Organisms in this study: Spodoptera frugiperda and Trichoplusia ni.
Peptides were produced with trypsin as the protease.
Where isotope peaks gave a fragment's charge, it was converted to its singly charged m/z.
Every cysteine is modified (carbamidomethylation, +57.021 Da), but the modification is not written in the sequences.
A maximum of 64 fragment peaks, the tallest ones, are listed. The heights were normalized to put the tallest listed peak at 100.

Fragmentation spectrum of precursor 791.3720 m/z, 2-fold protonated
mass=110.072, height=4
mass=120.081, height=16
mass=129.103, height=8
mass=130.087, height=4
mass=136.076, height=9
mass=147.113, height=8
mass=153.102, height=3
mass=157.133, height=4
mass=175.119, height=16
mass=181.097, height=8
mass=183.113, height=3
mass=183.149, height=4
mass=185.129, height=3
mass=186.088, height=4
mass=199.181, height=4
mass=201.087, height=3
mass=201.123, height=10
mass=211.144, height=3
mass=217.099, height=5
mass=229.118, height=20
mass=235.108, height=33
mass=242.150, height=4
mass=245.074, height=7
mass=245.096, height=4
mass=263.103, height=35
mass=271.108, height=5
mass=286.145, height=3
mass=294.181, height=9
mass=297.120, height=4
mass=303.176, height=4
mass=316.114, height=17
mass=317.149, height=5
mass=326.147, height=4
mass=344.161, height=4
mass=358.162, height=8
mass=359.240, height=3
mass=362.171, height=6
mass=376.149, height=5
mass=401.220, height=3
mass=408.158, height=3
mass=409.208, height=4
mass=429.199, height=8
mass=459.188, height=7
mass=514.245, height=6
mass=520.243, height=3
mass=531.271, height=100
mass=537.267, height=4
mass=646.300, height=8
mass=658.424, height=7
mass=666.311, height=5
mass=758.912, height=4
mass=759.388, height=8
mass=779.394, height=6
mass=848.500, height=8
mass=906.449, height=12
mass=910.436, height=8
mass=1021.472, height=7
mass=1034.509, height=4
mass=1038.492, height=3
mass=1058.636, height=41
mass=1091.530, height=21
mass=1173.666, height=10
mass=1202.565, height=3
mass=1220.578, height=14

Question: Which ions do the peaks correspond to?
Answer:
531.271 y4
263.103 b2
235.108 a2
1091.530 y9
229.118 int VE
175.119 y1
120.081 imm. F
1220.578 y10
906.449 y7
201.123 int VE-CO
759.388 y6
646.300 y5
514.245 y4-NH3
362.171 b3
537.267 y9-H2O^2
186.088 int GQ
1034.509 y8
344.161 b3-H2O
303.176 y2
1202.565 y10-H2O

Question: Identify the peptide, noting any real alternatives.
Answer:
- N[Deamidated]FVEGQFLDPMQR	98%